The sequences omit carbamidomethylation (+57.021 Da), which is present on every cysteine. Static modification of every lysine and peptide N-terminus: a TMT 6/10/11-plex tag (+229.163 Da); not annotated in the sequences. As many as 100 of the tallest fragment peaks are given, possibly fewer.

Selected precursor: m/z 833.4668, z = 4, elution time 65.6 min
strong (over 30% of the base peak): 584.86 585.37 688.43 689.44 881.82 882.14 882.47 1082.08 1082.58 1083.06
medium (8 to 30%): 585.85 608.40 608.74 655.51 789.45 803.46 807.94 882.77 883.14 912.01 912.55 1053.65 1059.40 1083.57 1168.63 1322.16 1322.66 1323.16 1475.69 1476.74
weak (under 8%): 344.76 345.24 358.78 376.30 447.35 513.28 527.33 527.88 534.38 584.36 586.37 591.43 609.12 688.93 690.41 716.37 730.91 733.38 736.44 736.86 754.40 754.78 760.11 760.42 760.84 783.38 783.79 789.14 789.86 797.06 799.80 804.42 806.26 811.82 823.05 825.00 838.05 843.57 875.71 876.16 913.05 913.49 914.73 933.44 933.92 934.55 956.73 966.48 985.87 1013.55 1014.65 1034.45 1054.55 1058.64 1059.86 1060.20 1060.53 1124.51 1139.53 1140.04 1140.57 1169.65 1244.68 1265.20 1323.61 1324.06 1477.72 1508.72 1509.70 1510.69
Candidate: KEISHDPSLKPWTASYDPGSAK (confidence 99%)
PTMs: only the fixed ones
Monoisotopic mass: 3329.8431 Da
Error: -1.5 ppm
Bonds covered: 10 of 21
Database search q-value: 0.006
Protein: Carbonic anhydrase 3 (CA3, Q3SZX4)
Residues: 36-57
Organism: Bos taurus
Observed mass: 3329.838 Da
Specificity: one end was not made by the enzyme
Stretches of unproven order: K1-D6, P7-K10, P11-T13, A14-S15
Assignments: y1 (376.30), y2 (447.35), y3 (534.38), b6^2 (584.86), y4 (591.43), y5 (688.43), b15^3 (789.45), y6 (803.46), y6 13C (804.42), b17^3 (882.14), b10^2 (912.55), y7 (966.48), y16^2 (1082.58), y9 (1124.51), b6 (1168.63), b6 13C (1169.65), b17^2 (1322.66), y12 (1508.72), y12 13C (1509.70)

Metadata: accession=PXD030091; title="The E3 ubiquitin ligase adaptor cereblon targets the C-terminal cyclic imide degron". The study covers Homo sapiens and Bos taurus. Recorded for this sample: material: eye lens; extract: tryptic peptides, high-pH reversed-phase fraction; fraction: 4. Digestion: trypsin. Fragment spectra were generated by CID and measured on Orbitrap Fusion Lumos. Expect fragment mass errors of up to 0.5 m/z.